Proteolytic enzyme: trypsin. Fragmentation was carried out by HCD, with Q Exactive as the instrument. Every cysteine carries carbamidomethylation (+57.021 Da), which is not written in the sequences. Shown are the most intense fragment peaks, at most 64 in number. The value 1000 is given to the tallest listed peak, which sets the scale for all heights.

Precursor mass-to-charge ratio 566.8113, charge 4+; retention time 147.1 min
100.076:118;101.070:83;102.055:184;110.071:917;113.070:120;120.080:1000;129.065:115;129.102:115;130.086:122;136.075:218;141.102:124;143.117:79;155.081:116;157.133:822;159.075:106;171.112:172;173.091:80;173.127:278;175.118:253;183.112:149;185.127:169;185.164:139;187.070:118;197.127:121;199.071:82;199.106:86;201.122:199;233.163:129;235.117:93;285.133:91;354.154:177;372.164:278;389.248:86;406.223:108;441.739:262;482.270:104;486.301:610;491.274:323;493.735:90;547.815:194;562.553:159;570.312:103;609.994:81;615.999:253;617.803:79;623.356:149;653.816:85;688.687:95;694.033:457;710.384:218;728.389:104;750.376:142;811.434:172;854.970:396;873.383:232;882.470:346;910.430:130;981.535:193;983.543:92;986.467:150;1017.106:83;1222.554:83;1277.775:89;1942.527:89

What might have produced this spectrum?
ALSFHPAGEFLLVATSHPTLR [near certain, 99%]

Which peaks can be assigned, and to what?
175.118: y_1
389.248: y_3
486.301: y_4
623.356: y_5
710.384: y_6
811.434: y_7
406.223: y_7 2+
882.470: y_8
441.739: y_8 2+
981.535: y_9
491.274: y_9 2+
547.815: y_10 2+
854.970: y_16 2+
570.312: y_16 3+
615.999: y_17 3+
694.033: y_19 3+
185.127: b_2
910.430: b_9
482.270: y_9-H2O 2+
157.133: a_2
562.553: parent-NH3 4+
101.070: int(AG-CO)
129.065: int(AG)
143.117: int(VA-CO)
155.081: int(AT-H2O)
159.075: int(GE-CO)
171.112: int(VA)
173.091: int(AT)
173.127: int(LS-CO)
183.112: int(LS-H2O)
187.070: int(GE)
199.106: int(PT)
201.122: int(LS)
235.117: int(HP)
285.133: int(FH)
354.154: int(SFH-H2O)
372.164: int(SFH)
102.055: imm. E
110.071: imm. H
120.080: imm. F

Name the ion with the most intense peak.
mz=120.080; ion=imm. F; description=the immonium ion of phenylalanine